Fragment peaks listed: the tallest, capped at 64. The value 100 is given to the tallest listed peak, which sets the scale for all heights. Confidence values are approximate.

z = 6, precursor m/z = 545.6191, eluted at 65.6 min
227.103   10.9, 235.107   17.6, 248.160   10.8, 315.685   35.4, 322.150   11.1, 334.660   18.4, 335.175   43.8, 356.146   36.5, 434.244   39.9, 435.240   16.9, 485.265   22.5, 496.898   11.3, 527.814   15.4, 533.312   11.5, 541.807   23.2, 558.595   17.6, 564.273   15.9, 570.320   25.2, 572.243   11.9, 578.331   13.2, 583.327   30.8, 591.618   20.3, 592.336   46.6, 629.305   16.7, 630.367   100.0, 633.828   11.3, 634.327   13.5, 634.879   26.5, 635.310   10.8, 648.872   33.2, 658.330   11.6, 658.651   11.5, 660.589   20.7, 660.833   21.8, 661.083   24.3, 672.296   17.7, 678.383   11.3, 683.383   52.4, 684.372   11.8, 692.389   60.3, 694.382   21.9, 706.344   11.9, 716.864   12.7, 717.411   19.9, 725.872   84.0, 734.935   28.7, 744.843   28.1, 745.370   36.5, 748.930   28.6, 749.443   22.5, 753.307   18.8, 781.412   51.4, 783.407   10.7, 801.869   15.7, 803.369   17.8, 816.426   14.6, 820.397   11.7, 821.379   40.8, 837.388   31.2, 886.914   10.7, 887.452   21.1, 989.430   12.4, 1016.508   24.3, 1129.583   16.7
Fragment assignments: -
First choice: not identified
Precursor neutral mass: 3267.671 Da

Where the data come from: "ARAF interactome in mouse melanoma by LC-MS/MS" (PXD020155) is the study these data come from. organism=Mus musculus. Conditions of this sample: strain: NRAS-mutated mouse melanoma cells; material: cultured melanoma cells; medium: HAM F-12 with 10% fetal bovine serum; extract: anti-ARAF immunoprecipitation, on-bead tryptic digest. Digestion of the proteins employed trypsin. Mass spectrometer: Q Exactive HF-X. Fragmentation method: HCD.